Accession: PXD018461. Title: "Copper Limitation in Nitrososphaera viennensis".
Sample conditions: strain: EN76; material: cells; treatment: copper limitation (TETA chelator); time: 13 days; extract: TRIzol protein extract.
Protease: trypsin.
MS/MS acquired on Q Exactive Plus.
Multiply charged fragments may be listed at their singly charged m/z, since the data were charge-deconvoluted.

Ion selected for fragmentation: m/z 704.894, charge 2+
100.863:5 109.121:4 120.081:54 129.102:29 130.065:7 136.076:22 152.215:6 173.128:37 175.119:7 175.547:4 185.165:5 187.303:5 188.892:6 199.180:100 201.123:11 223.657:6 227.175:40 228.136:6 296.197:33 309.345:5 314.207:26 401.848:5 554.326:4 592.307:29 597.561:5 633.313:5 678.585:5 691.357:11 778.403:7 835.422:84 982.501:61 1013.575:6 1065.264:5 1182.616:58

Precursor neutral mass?
In daltons, 1407.773, from (m/z − 1.00728) × 2.

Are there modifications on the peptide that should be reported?
Modifications to report: none.

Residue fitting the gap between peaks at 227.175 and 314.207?
The gap amounts to 87.032; the matching residue is serine (S) at residue mass 87.032.

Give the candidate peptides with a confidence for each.
LISLFGSVTSASAR [0.99]

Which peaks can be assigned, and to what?
F immonium = 120.081, internal-IS-CO = 173.128, y1 = 175.119, a2 = 199.180, internal-IS = 201.123, b2 = 227.175, b3-H2O = 296.197, b3 = 314.207, y6 = 592.307, y8 = 778.403, y9 = 835.422, y10 = 982.501, y12 = 1182.616

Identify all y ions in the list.
y1, y6, y8, y9, y10 and y12.

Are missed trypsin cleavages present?
No missed cleavages.

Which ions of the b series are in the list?
b2 and b3.